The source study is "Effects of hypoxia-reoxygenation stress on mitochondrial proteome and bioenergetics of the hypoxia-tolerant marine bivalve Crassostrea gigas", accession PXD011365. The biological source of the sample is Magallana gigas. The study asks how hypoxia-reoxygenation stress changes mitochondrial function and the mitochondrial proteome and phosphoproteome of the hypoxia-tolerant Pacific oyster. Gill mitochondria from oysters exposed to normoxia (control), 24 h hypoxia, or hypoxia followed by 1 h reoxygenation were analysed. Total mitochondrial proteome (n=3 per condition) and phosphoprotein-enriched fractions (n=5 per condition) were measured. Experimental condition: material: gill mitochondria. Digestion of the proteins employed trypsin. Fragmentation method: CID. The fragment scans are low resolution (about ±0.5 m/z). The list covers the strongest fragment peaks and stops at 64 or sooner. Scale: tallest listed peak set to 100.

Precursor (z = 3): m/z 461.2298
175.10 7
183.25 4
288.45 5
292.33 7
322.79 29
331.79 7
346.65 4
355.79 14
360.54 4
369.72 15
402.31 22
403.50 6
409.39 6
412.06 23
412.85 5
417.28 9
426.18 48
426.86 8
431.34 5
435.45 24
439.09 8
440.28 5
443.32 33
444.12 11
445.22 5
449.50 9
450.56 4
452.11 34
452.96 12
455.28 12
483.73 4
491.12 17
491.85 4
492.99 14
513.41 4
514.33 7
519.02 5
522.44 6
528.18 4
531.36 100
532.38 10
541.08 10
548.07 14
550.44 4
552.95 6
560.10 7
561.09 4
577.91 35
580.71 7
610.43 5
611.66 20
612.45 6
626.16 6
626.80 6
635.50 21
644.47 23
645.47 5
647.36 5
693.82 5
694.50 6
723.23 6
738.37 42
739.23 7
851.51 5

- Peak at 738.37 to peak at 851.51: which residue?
  Observed 113.14, residue mass 113.08, matched to leucine or isoleucine (L/I).

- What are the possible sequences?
  YKADEMIENLR
ID confidence: 99%

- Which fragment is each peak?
  531.36 is y4, 426.18 is b7^2+, 738.37 is b6, 322.79 is y5^2+, 644.47 is y5, 402.31 is y3, 491.12 is b8^2+, 369.72 is b6^2+, 548.07 is b9^2+, 455.28 is parent-H2O^3+, 532.38 is y4 M+1, 417.28 is b7-H2O^2+, 514.33 is y4-NH3, 292.33 is b2, 175.10 is y1, 739.23 is b6 M+1, 403.50 is y3 M+1, 645.47 is y5 M+1, 851.51 is b7, 513.41 is y4-H2O